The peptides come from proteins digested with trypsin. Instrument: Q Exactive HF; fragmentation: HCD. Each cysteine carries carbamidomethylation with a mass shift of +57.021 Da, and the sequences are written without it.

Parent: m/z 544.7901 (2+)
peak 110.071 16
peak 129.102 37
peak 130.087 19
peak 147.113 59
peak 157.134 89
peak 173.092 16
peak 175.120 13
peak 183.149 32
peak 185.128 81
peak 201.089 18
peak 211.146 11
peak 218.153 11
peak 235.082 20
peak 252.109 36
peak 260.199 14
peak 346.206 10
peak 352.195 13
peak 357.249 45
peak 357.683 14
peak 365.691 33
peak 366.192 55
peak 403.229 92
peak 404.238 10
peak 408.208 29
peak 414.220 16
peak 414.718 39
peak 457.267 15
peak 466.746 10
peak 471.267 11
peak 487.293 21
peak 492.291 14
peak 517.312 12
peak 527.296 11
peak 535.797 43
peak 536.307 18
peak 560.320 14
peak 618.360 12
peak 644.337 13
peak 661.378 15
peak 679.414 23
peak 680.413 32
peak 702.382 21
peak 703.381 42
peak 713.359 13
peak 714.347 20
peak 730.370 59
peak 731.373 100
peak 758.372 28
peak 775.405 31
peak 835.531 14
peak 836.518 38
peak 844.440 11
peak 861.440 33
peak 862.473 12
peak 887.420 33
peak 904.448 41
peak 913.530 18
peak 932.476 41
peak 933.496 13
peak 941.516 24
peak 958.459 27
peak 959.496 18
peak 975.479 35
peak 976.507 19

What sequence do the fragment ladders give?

The 2+ precursor ion, m/z 544.7901, has neutral mass 1087.566 Da.

From a start of water plus a proton (19.018), the y ions read from the C-terminal end:
y1 147.113: +128.095 = K
y2 218.153: +71.040 = A
y? 346.206: +128.053 = tentatively Q, or A + G, order unknown
y? 403.229: +57.023 = G
y? 560.320: +157.091 = R(+0.98)
y? 775.405: +215.085 = tentatively N + T, or Q + S, order unknown
y? 904.448: +129.043 = E
y? 975.479: +71.031 = A
Last y ion to MH+: 113.09 = L/I

These steps get as far as LAE{215.085}R[Deamidated]G{128.053}AK, leaving the gaps open. L = Leu or Ile.

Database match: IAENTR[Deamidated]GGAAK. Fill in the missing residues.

NT weighs 215.091, for the gap of 215.085.
GA weighs 128.059, for the gap of 128.053.
The peptide's calculated mass is 1087.562 Da.

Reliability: fairly high
Ions assigned:
m/z 147.11: y1
m/z 218.15: y2
m/z 346.21: y4
m/z 403.23: y5
m/z 560.32: y6
m/z 775.41: y8
m/z 904.45: y9
m/z 975.48: y10
m/z 185.13: b2
m/z 129.10: y1-H2O
m/z 130.09: y1-NH3
m/z 644.34: y7-NH3
m/z 758.37: y8-NH3
m/z 887.42: y9-NH3
m/z 958.46: y10-NH3
m/z 157.13: a2